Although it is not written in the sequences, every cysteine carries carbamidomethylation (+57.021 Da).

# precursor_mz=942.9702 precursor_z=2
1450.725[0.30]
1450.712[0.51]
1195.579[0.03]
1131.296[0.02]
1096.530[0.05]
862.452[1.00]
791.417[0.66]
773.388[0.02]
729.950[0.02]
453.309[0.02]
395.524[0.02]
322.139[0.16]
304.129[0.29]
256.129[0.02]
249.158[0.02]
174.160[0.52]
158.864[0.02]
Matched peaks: 1096.530 y9 | 1195.579 y10 +V | 1450.712 y13 +PGT | 322.139 b3 +ASY | 773.388 y14-H2O²⁺ | 304.129 b3-H2O | 256.129 PGT internal
Possible sequences: {"ASYIPGTVQTSELSFER": "90%"}
Mods: none | Molecular formula: C83H129N21O29 | Mass error: -0.4 ppm | Bonds covered: 4 of 16 | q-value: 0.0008 | Protein match: Telomere_reg-2 domain-containing protein (CELE_F55A12.5, O01756) | Observed mass: 1883.926 Da | Order taken from the database: A1-Y3, P5-T7, Q9-R17

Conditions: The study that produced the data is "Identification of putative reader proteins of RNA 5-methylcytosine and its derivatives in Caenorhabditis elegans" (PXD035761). Origin (species): Caenorhabditis elegans. Sample conditions: material: whole worm lysate, RNA bait pulldown; time: gravid adult; medium: NGM plates with E. coli HB101. Proteins were proteolysed with trypsin. Tandem mass spectra were obtained on Q Exactive. Peaks come from MaxQuant's processed lists, in which most multiply charged fragments are given as 1+.